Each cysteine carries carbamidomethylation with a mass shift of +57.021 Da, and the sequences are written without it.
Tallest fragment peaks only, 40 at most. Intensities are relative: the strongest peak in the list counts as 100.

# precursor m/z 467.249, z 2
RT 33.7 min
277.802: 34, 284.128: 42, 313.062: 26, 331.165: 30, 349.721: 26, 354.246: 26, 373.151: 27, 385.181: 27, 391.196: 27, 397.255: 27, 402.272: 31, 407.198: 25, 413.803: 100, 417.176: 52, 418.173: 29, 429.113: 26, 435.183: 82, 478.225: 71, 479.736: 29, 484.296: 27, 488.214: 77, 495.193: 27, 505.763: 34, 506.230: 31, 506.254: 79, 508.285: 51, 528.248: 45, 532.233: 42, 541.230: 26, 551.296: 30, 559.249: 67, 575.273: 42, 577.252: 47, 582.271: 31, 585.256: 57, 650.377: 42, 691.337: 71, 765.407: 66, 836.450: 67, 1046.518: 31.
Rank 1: PADTFAALK - 95%
PTMs: none; Formula: C43H68N10O13; Share of listed intensity explained: 26%; Bond coverage: 4 of 8; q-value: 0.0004
Fragment ions: 284.128 b3, 391.196 int(TFAA), 402.272 y4, 435.183 int(ADTF), 532.233 b5, 585.256 b6-18, 650.377 y6, 765.407 y7, 836.450 y8

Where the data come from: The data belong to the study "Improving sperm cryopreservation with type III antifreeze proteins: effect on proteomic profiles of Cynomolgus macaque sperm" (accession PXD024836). Sample conditions: organism: Macaca fascicularis; material: sperm. Protein cleavage by trypsin. Tandem mass spectra were obtained on timsTOF Pro.